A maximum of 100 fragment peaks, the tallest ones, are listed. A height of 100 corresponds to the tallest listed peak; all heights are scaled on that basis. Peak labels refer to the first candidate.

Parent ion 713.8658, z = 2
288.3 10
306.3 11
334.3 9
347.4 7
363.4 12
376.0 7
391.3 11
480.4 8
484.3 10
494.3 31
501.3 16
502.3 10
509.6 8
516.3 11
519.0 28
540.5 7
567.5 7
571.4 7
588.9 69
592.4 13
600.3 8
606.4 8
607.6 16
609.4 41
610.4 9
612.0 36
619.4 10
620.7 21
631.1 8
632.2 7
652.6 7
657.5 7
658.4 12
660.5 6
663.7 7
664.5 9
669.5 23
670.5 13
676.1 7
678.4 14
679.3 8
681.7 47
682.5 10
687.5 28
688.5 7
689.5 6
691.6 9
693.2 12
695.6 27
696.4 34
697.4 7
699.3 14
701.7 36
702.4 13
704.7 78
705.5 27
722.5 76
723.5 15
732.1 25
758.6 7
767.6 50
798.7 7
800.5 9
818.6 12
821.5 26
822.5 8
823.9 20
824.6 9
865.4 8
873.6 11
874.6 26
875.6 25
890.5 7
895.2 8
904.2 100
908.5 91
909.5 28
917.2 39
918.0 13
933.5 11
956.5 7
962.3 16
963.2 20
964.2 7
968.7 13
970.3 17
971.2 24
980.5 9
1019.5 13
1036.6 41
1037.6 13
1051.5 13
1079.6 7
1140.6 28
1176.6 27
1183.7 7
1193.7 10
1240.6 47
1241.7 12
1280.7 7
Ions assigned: y_3+ = 347.4 | y_4+ = 494.3 | y_5+ = 609.4 | y_6+ = 722.5 | y_7+ = 821.5 | y_8+ = 908.5 | y_9+ = 1036.6 | y_9++ = 519.0 | y_10+ = 1183.7 | y_11+ = 1240.6 | b_4+ = 391.3 | b_6+ = 606.4 | b_8+ = 818.6 | b_9+ = 933.5 | b_11+ = 1193.7 | b_12+ = 1280.7 | y_8-H2O+ = 890.5 | y_9-NH3+ = 1019.5 | b_5-H2O+ = 501.3 | b_7-H2O+ = 687.5 | b_8-H2O+ = 800.5 | b_11-NH3+ = 1176.6 | precursor-H2O++ = 704.7 | y_5+ 13C = 610.4 | b_7-H2O+ 13C = 688.5 | y_6+ 13C = 723.5 | y_7+ 13C = 822.5 | y_8+ 13C = 909.5 | y_9+ 13C = 1037.6 | y_11+ 13C = 1241.7
Leading candidate: SVGFQSVLDM[Oxidation]LSK
Match confidence: 0.99
Lower-ranked matches: -
Mods: oxidation on M10
Monoisotopic mass: 1425.7174 Da
Share of listed intensity explained: 38%
Bond coverage: 11 of 12
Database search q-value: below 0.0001
Observed mass: 1425.717 Da
Order taken from the database: S1-V2

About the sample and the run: The sample was prepared from Magallana gigas. Sample details: material: gill mitochondria; extract: phosphoprotein-enriched mitochondrial proteins. The digest was prepared with trypsin. MS2 resolution: low (0.5 m/z tolerance).